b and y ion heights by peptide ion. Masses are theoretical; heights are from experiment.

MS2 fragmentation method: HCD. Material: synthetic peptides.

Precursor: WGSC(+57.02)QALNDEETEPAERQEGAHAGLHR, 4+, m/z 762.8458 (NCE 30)
1) 175.119 <10.7> <y1>
2) 244.108 <8.0> <b2>
3) 312.178 <1.3> <y2>
4) 331.140 <8.0> <b3>
5) 345.693 <8.0> <y6 2+>
6) 409.723 <5.3> <y8 2+>
7) 482.283 <9.3> <y4>
8) 491.171 <4.0> <b4>
9) 510.262 <20.0> <y14 3+>
10) 553.320 <10.7> <y5>
11) 586.959 <4.0> <y16 3+>
12) 616.324 <4.0> <y11 2+>
13) 619.229 <8.0> <b5>
14) 629.973 <4.0> <y17 3+>
15) 672.988 <4.0> <y18 3+>
16) 690.266 <9.3> <b6>
17) 690.379 <2.7> <y6>
18) 711.330 <8.0> <y19 3+>
19) 716.364 <5.3> <y13 2+>
20) 749.344 <14.7> <y20 3+>
21) 764.890 <100.0> <y14 2+>
22) 787.039 <10.7> <y21 3+>
23) 803.350 <8.0> <b7>
24) 810.718 <6.7> <y22 3+>
25) 818.438 <2.7> <y8>
26) 829.411 <18.7> <y15 2+>
27) 853.404 <2.7> <y23 3+>
28) 879.935 <32.0> <y16 2+>
29) 906.748 <2.7> <y24 3+>
30) 917.393 <2.7> <b8>
31) 944.456 <20.0> <y17 2+>
32) 947.481 <1.3> <y9>
33) 954.766 <2.7> <y26 3+>
34) 1008.978 <12.0> <y18 2+>
35) 1032.420 <4.0> <b9>
36) 1066.491 <10.7> <y19 2+>
37) 1075.539 <2.7> <y10>
38) 1123.513 <12.0> <y20 2+>
39) 1161.463 <2.7> <b10>
40) 1180.055 <6.7> <y21 2+>
41) 1215.573 <4.0> <y22 2+>

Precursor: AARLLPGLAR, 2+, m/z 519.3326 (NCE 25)
1) 143.081 <10.0> <b2>
2) 175.119 <90.0> <y1>
3) 246.156 <4.0> <y2>
4) 257.161 <3.0> <y5 2+>
5) 299.183 <43.0> <b3>
6) 359.240 <4.0> <y3>
7) 396.758 <12.0> <b8 2+>
8) 412.267 <7.0> <b4>
9) 416.262 <3.0> <y4>
10) 432.277 <14.0> <b9 2+>
11) 448.295 <8.0> <y8 2+>
12) 483.814 <5.0> <y9 2+>
13) 513.314 <100.0> <y5>
14) 525.351 <45.0> <b5>
15) 626.398 <29.0> <y6>
16) 679.425 <11.0> <b7>
17) 739.482 <53.0> <y7>
18) 792.509 <28.0> <b8>
19) 863.546 <58.0> <b9>

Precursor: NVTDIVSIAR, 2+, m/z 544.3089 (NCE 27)
1) 175.119 <2.0> <y1>
2) 214.119 <33.0> <b2>
3) 246.156 <2.0> <y2>
4) 315.166 <6.0> <b3>
5) 359.240 <2.0> <y3>
6) 430.193 <7.0> <b4>
7) 446.272 <15.0> <y4>
8) 543.277 <3.0> <b5>
9) 545.341 <25.0> <y5>
10) 642.346 <1.0> <b6>
11) 658.425 <13.0> <y6>
12) 773.452 <23.0> <y7>
13) 874.499 <100.0> <y8>

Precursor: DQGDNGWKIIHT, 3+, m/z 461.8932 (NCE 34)
1) 120.066 <99.0> <y1>
2) 129.066 <15.0> <y2 2+>
3) 242.150 <5.0> <y4 2+>
4) 244.093 <41.0> <b2>
5) 257.124 <100.0> <y2>
6) 306.197 <19.0> <y5 2+>
7) 370.208 <29.0> <y3>
8) 399.237 <4.0> <y6 2+>
9) 427.748 <25.0> <y7 2+>
10) 483.293 <39.0> <y4>
11) 484.769 <29.0> <y8 2+>
12) 542.283 <22.0> <y9 2+>
13) 570.793 <65.0> <y10 2+>
14) 611.388 <28.0> <y5>
15) 797.467 <5.0> <y6>
16) 854.488 <7.0> <y7>

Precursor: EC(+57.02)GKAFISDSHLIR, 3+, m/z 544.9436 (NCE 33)
1) 175.119 <59.0> <y1>
2) 269.677 <42.0> <y4 2+>
3) 288.203 <28.0> <y2>
4) 290.081 <11.0> <b2>
5) 313.193 <65.0> <y5 2+>
6) 347.102 <3.0> <b3>
7) 370.706 <14.0> <y6 2+>
8) 401.287 <73.0> <y3>
9) 414.222 <39.0> <y7 2+>
10) 470.764 <24.0> <y8 2+>
11) 538.346 <34.0> <y4>
12) 544.298 <62.0> <y9 2+>
13) 546.234 <4.0> <b5>
14) 579.817 <23.0> <y10 2+>
15) 625.378 <53.0> <y5>
16) 643.864 <8.0> <y11 2+>
17) 672.375 <31.0> <y12 2+>
18) 693.302 <15.0> <b6>
19) 740.405 <38.0> <y6>
20) 752.390 <7.0> <y13 2+>
21) 806.387 <4.0> <b7>
22) 827.437 <100.0> <y7>
23) 940.521 <23.0> <y8>
24) 1087.589 <11.0> <y9>
25) 1095.478 <4.0> <b10>
26) 1158.627 <9.0> <y10>

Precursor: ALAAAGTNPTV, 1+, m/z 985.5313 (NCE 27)
1) 185.128 <3.0> <b2>
2) 219.134 <6.0> <y2>
3) 256.166 <20.0> <b3>
4) 316.187 <100.0> <y3>
5) 327.203 <30.0> <b4>
6) 398.240 <32.0> <b5>
7) 430.230 <55.0> <y4>
8) 455.261 <21.0> <b6>
9) 531.277 <6.0> <y5>
10) 556.309 <27.0> <b7>
11) 588.299 <16.0> <y6>
12) 659.336 <31.0> <y7>
13) 670.352 <51.0> <b8>
14) 730.373 <13.0> <y8>
15) 767.405 <7.0> <b9>
16) 801.410 <6.0> <y9>
17) 868.452 <5.0> <b10>

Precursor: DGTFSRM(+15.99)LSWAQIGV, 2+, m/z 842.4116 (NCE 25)
1) 118.086 <1.0> <y1>
2) 175.108 <9.0> <y2>
3) 274.103 <4.0> <b3>
4) 288.192 <39.0> <y3>
5) 416.250 <16.0> <y4>
6) 487.287 <11.0> <y5>
7) 506.232 <4.0> <b9 2+>
8) 599.271 <21.0> <b10 2+>
9) 634.790 <56.0> <b11 2+>
10) 664.305 <5.0> <b6>
11) 673.367 <7.0> <y6>
12) 698.819 <100.0> <b12 2+>
13) 755.361 <57.0> <b13 2+>
14) 760.399 <3.0> <y7>
15) 783.872 <18.0> <b14 2+>
16) 811.340 <3.0> <b7>
17) 924.424 <28.0> <b8>
18) 1011.456 <35.0> <b9>
19) 1197.536 <35.0> <b10>
20) 1268.573 <39.0> <b11>
21) 1396.631 <42.0> <b12>

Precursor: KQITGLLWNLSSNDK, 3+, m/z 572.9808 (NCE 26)
1) 147.113 <1.0> <y1>
2) 262.140 <3.0> <y2>
3) 332.169 <3.0> <y6 2+>
4) 370.245 <5.0> <b3>
5) 376.183 <4.0> <y3>
6) 389.190 <1.0> <y7 2+>
7) 463.215 <18.0> <y4>
8) 470.784 <8.0> <b8 2+>
9) 471.293 <6.0> <b4>
10) 482.230 <10.0> <y8 2+>
11) 527.806 <8.0> <b9 2+>
12) 528.314 <16.0> <b5>
13) 538.772 <1.0> <y9 2+>
14) 550.247 <80.0> <y5>
15) 584.348 <9.0> <b10 2+>
16) 641.398 <70.0> <b6>
17) 663.331 <46.0> <y6>
18) 754.482 <100.0> <b7>
19) 777.374 <68.0> <y7>
20) 940.561 <15.0> <b8>
21) 963.453 <28.0> <y8>
22) 1054.604 <14.0> <b9>
23) 1076.537 <2.0> <y9>

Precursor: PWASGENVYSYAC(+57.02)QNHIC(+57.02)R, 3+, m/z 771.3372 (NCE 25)
1) 284.139 <26.0> <b2>
2) 335.150 <3.0> <y2>
3) 355.176 <11.0> <b3>
4) 442.208 <3.0> <b4>
5) 494.216 <2.0> <y7 2+>
6) 529.735 <3.0> <y8 2+>
7) 585.293 <2.0> <y4>
8) 654.782 <2.0> <y10 2+>
9) 699.336 <3.0> <y5>
10) 736.314 <9.0> <y11 2+>
11) 742.315 <3.0> <b7>
12) 785.848 <6.0> <y12 2+>
13) 841.384 <4.0> <b8>
14) 842.870 <10.0> <y13 2+>
15) 935.902 <15.0> <y15 2+>
16) 979.418 <38.0> <y16 2+>
17) 987.425 <9.0> <y7>
18) 1014.936 <100.0> <y17 2+>
19) 1058.462 <9.0> <y8>
20) 1107.976 <25.0> <y18 2+>
21) 1221.525 <3.0> <y9>
22) 1308.557 <10.0> <y10>
23) 1471.620 <3.0> <y11>

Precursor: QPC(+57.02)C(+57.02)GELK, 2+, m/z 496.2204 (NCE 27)
1) 147.113 <79.0> <y1>
2) 226.119 <2.0> <b2>
3) 260.197 <76.0> <y2>
4) 383.665 <46.0> <y6 2+>
5) 386.149 <36.0> <b3>
6) 389.239 <9.0> <y3>
7) 432.191 <16.0> <y7 2+>
8) 446.261 <100.0> <y4>
9) 606.292 <59.0> <y5>
10) 766.322 <57.0> <y6>
11) 845.328 <3.0> <b7>
12) 863.375 <4.0> <y7>

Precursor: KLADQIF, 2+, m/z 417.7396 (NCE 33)
1) 166.086 <100.0> <y1>
2) 242.186 <5.0> <b2>
3) 278.658 <2.0> <b5 2+>
4) 279.170 <6.0> <y2>
5) 313.223 <13.0> <b3>
6) 428.250 <14.0> <b4>
7) 522.256 <3.0> <y4>
8) 556.309 <49.0> <b5>
9) 669.393 <23.0> <b6>

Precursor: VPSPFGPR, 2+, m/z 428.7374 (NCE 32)
1) 175.119 <2.0> <y1>
2) 197.128 <13.0> <b2>
3) 272.172 <2.0> <y2>
4) 284.160 <5.0> <b3>
5) 287.161 <75.0> <y5 2+>
6) 329.193 <15.0> <y3>
7) 330.677 <8.0> <y6 2+>
8) 379.203 <40.0> <y7 2+>
9) 476.262 <19.0> <y4>
10) 573.314 <100.0> <y5>
11) 660.346 <69.0> <y6>
12) 757.399 <39.0> <y7>

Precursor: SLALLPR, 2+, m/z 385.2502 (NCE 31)
1) 175.119 <9.0> <y1>
2) 201.123 <30.0> <b2>
3) 272.172 <15.0> <y2>
4) 385.256 <28.0> <y3>
5) 498.340 <30.0> <y4>
6) 569.377 <100.0> <y5>